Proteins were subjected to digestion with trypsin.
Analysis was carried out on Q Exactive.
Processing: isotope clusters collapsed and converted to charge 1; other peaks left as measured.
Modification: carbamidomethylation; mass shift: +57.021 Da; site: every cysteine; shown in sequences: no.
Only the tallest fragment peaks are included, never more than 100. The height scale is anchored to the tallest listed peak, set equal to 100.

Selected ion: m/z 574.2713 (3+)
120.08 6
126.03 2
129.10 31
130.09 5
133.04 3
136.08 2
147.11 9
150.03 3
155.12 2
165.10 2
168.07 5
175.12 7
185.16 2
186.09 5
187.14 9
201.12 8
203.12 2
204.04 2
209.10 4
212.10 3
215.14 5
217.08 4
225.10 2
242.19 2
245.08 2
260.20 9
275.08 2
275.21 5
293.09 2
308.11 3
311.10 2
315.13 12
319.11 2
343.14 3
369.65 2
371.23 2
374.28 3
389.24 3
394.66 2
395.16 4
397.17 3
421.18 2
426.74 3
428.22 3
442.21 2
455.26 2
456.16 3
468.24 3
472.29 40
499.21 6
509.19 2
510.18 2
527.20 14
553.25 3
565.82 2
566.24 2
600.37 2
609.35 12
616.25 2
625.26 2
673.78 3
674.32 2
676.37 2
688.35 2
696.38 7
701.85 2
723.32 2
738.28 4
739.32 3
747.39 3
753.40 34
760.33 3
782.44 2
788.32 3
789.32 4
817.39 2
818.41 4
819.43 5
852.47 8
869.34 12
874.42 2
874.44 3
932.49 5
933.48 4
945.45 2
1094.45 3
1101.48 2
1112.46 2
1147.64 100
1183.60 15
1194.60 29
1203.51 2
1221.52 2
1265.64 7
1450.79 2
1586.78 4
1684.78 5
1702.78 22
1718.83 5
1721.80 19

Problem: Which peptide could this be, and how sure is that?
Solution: CGTHAPGGMVGSHPSLR
P(correct): 99%

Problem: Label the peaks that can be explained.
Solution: 133.04 (a1); 175.12 (y1); 212.10 (PGG internal); 319.11 (b3); 343.14 (PGGM internal); 369.65 (b8++); 426.74 (y8++); 442.21 (PGGMV internal); 455.26 (y4-NH3); 456.16 (b4); 468.24 (y14+++); 472.29 (y4); 499.21 (a5); 509.19 (b5-H2O); 527.20 (b5); 609.35 (y5); 616.25 (b13-H2O++); 625.26 (b13++); 696.38 (y6); 701.85 (y14++); 753.40 (y7); 852.47 (y8); 869.34 (b9); 1094.45 (b12-H2O); 1112.46 (b12); 1194.60 (y12); 1265.64 (y13)